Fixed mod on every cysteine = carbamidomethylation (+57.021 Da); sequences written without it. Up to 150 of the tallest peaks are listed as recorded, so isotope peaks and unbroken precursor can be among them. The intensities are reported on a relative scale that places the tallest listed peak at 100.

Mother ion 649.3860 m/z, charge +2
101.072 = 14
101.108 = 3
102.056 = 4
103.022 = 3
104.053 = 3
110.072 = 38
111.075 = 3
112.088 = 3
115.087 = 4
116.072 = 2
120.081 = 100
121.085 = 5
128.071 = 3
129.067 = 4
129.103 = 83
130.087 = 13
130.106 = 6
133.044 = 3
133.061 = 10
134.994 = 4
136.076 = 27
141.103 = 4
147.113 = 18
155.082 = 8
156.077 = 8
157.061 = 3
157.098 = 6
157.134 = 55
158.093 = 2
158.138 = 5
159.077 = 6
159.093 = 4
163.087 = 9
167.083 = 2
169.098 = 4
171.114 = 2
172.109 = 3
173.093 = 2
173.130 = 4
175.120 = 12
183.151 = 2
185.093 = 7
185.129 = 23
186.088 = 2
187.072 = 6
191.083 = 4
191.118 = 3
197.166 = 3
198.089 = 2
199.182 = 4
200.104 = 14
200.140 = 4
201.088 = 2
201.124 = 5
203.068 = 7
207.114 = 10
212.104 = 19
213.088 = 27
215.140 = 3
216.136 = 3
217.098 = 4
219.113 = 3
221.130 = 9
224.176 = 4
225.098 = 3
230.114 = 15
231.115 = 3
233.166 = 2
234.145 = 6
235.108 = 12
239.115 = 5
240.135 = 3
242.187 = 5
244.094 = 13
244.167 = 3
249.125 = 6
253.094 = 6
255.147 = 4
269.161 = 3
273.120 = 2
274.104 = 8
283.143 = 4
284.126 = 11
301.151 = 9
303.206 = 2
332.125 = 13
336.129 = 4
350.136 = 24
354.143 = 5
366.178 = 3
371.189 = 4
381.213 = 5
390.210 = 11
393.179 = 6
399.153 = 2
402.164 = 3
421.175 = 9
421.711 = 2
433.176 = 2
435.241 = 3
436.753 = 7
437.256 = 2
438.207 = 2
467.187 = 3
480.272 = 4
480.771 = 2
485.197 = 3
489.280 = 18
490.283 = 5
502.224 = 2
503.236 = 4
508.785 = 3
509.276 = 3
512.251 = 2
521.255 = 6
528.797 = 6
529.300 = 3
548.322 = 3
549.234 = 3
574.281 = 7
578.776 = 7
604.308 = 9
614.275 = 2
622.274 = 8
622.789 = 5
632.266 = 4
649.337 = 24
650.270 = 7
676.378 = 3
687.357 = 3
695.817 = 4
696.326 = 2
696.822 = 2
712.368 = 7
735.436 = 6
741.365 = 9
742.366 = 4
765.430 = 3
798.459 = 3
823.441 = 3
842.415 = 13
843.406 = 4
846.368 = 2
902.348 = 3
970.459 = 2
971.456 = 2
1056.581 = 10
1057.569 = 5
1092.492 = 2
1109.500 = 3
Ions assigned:
101.072: Q immonium
101.108: a1
110.072: H immonium
111.075: H immonium isotope
120.081: F immonium
121.085: F immonium isotope
129.103: y1-H2O
130.087: y1-NH3
130.106: y1-H2O isotope
147.113: y1
216.136: y2-H2O
224.176: b2-H2O
234.145: y2
242.187: b2
381.213: y3
436.753: y7(2+)
437.256: y7(2+) isotope
480.272: y8(2+)
480.771: y8(2+) isotope
509.276: y4
528.797: y9(2+)
529.300: y9(2+) isotope
548.322: internal-PSHLL
676.378: internal-PSHLLQ
735.436: y6
1056.581: y9
Best candidate: KLPSHLLQFSK
ID confidence: 99%
Chemical formula: C61H100N16O15
Intensity explained: 31%
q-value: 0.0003
Organism: Kuenenia stuttgartiensis
Neutral mass: 1296.757 Da
Order not shown by the fragments: K1-L2

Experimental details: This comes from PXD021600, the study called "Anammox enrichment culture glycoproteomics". The study covers Candidatus Kuenenia stuttgartensis and Candidatus Brocadia sapporoensis. Sample conditions: material: enrichment culture biomass. The protease here was trypsin. Data were collected with HCD fragmentation on Q Exactive.